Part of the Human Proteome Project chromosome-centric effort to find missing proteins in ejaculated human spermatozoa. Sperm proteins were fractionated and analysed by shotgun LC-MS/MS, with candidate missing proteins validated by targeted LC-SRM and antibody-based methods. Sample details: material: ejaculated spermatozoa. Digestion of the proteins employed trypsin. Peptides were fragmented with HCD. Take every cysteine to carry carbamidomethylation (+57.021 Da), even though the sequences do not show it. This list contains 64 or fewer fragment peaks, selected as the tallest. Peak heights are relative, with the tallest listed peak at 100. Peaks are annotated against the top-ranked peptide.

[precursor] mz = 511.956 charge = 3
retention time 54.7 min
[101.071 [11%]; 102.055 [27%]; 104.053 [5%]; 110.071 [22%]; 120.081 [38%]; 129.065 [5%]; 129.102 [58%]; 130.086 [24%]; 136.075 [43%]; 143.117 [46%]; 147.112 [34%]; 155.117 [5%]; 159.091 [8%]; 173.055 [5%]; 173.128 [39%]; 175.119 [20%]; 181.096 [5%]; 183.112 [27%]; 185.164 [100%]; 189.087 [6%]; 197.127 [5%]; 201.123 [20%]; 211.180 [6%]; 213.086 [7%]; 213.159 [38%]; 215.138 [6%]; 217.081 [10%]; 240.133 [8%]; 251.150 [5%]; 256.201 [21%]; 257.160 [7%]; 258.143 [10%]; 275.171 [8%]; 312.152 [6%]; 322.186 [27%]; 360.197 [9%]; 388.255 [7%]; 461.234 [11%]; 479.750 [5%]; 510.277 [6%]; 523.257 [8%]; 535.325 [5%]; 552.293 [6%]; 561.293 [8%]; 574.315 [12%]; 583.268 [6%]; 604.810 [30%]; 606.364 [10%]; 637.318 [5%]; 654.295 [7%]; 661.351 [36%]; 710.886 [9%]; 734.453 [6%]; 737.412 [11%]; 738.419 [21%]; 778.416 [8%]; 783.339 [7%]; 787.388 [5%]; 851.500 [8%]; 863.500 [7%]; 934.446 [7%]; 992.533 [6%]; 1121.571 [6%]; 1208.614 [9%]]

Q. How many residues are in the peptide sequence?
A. 13 residues long.

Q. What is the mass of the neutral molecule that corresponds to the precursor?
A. 1532.846 Da; that is (m/z − 1.00728) times 3.

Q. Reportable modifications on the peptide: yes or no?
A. No reportable modification.

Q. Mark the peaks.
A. [(147.112, "y1 +K"), (275.171, "y2 +Q"), (388.255, "y3 +L"), (535.325, "y4 +F"), (606.364, "y5 +A"), (734.453, "y6 +K"), (863.500, "y7 +E"), (992.533, "y8 +E"), (1121.571, "y9 +E"), (561.293, "y9^2"), (1208.614, "y10 +S"), (604.810, "y10^2"), (661.351, "y11^2 +L"), (710.886, "y12^2 +V"), (213.159, "b2 +IV"), (129.102, "y1-18"), (130.086, "y1-17"), (257.160, "y2-18"), (258.143, "y2-17"), (552.293, "y9-18^2"), (185.164, "a2"), (101.071, "imm. Q"), (102.055, "imm. E"), (120.081, "imm. F")]

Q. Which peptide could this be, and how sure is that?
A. IVLSEEEKAFLQK (99%)

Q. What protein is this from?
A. Coiled-coil domain-containing protein 175 (CCDC175, P0C221), residues 373 to 385.

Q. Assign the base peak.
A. That peak, m/z 185.164, is a2: the first 2 residues (IV), charge 1+, minus CO.

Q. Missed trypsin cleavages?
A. Yes; the enzyme missed 1, after K8.

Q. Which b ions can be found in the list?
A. b2.